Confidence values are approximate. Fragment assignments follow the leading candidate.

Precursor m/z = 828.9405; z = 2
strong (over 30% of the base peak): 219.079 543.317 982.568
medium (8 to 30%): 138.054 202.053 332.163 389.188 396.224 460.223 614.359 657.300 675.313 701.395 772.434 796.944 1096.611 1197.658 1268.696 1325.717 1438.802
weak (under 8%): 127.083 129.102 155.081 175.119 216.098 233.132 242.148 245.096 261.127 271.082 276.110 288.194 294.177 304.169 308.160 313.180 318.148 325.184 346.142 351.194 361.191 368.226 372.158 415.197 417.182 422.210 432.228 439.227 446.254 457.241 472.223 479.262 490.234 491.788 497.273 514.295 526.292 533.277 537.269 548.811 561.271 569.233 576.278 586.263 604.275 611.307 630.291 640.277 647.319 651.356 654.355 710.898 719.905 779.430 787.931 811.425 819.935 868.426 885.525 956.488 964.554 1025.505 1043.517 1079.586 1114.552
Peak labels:
m/z 155.081: b2-64
m/z 175.119: y1
m/z 216.098: int(TN)
m/z 219.079: b2
m/z 233.132: int(M(ox)L-28)
m/z 242.148: int(LGA)
m/z 261.127: int(M(ox)L)
m/z 304.169: a3
m/z 318.148: int(M(ox)LG)
m/z 325.184: b4-64
m/z 332.163: b3
m/z 361.191: a4
m/z 389.188: b4
m/z 396.224: b5-64
m/z 432.228: a5
m/z 460.223: b5
m/z 491.788: y10^2
m/z 497.273: b6-64
m/z 526.292: y5-17
m/z 533.277: a6
m/z 548.811: y11^2
m/z 561.271: b6
m/z 614.359: y6
m/z 647.319: a7
m/z 654.355: y14-18^2
m/z 657.300: b7-18
m/z 675.313: b7
m/z 701.395: y7
m/z 710.898: y15-18^2
m/z 719.905: y15^2
m/z 772.434: y8
m/z 796.944: prec-64^2
m/z 819.935: prec-18^2
m/z 868.426: b9-17
m/z 885.525: y9
m/z 956.488: b10
m/z 964.554: y10-18
m/z 982.568: y10
m/z 1025.505: b11-18
m/z 1043.517: b11
m/z 1079.586: y11-17
m/z 1096.611: y11
m/z 1114.552: b12
m/z 1197.658: y12
m/z 1268.696: y13
m/z 1325.717: y14
m/z 1438.802: y15
Hits:
1) AM(ox)LGATNPLASAPGTIR, 99%
Molecular formula: C70H121N21O23S
Precursor error: -0.0 ppm
Explained intensity: 74%
Cleavages seen: 12 of 16
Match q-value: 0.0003
Species: Heligmosomoides polygyrus

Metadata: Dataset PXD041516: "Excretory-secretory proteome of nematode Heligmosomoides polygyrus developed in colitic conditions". Biological source: Heligmosomoides polygyrus bakeri. Conditions of this sample: material: excretory-secretory products; time: L4 stage (6 days post infection). Enzyme used for proteolysis: trypsin. The experiment used LTQ Orbitrap Elite as its mass spectrometer.